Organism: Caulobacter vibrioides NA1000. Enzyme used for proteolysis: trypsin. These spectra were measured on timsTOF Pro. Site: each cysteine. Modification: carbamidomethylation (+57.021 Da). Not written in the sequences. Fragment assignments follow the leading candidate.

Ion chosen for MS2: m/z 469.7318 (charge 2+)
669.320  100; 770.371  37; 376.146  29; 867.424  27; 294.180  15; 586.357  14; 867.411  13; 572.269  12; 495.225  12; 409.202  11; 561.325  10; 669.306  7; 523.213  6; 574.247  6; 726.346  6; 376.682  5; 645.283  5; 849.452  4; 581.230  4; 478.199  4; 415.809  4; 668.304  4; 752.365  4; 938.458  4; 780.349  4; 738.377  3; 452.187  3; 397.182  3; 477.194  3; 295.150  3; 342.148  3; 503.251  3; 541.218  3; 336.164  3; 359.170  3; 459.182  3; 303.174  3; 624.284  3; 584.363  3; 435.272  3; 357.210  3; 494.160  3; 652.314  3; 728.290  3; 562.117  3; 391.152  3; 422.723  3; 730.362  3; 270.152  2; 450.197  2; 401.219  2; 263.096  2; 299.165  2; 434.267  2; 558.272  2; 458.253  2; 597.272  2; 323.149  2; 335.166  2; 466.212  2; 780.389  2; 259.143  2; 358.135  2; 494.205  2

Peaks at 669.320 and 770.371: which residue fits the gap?
Gap of 101.051 observed, consistent with residue mass 101.048 for threonine (T).

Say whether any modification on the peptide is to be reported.
Modifications to report: none.

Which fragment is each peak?
294.180 [y2]; 335.166 [y5 2+]; 376.146 [PYD internal]; 376.682 [y6-H2O 2+]; 409.202 [y3]; 477.194 [TPYD internal]; 523.213 [PYDF internal]; 572.269 [y4]; 574.247 [PTPYD internal]; 645.283 [b6]; 669.320 [y5]; 752.365 [y6-H2O]; 770.371 [y6]; 867.424 [y7]; 938.458 [precursor]

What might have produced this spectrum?
APTPYDFK - near certain

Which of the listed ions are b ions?
b6.

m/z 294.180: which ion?
The signal at m/z 294.180 corresponds to y2, namely the last 2 residues (FK), charge 1+.

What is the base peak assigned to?
That peak, m/z 669.320, is y5: the last 5 residues (PYDFK), charge 1+.

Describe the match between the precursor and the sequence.
That is an error of -5.8 ppm, since the calculated m/z is 469.7345.